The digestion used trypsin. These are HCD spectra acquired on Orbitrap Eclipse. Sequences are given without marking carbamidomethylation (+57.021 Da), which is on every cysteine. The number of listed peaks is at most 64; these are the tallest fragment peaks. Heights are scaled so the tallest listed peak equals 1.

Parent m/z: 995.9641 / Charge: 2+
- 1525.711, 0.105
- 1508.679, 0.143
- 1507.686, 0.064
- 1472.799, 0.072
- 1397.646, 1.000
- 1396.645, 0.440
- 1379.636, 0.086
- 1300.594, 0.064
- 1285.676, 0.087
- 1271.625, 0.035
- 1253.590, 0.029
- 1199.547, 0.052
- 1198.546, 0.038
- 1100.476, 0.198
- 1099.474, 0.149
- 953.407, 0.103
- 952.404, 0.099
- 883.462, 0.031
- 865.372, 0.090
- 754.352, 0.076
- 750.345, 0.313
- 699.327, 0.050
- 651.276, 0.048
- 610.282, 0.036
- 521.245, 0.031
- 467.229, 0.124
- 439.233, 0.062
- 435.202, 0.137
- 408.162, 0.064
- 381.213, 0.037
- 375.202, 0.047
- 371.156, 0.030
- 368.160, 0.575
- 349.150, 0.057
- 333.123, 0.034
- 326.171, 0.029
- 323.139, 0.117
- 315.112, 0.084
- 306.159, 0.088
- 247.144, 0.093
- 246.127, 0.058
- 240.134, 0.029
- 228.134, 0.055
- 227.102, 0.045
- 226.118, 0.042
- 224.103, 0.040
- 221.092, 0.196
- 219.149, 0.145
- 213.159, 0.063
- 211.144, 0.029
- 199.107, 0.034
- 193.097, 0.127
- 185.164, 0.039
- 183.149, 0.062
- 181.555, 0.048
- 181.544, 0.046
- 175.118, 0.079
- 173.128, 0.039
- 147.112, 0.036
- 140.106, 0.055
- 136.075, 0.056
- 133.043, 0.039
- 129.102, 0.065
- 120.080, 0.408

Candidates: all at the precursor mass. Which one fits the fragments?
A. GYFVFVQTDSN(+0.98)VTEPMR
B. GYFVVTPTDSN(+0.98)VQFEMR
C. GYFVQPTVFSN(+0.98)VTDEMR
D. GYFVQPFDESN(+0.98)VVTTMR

Answer: C

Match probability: 99%
Annotation: 120.080 Imm-F, 136.075 Imm-Y, 175.118 y_1, 193.097 a_2, 199.107 int PT, 219.149 int FV-CO, 221.092 b_2, 226.118 int QP, 228.134 int VQ, 247.144 int FV, 306.159 y_2, 368.160 b_3, 375.202 int FVQ, 435.202 y_3, 439.233 a_4, 467.229 b_4, 651.276 y_5, 750.345 y_6, 865.372 y_7, 952.404 y_8, 953.407 y_8 iso1, 1099.474 y_9, 1100.476 y_9 iso1, 1198.546 y_10, 1199.547 y_10 iso1, 1396.645 y_12, 1507.686 y_13-NH3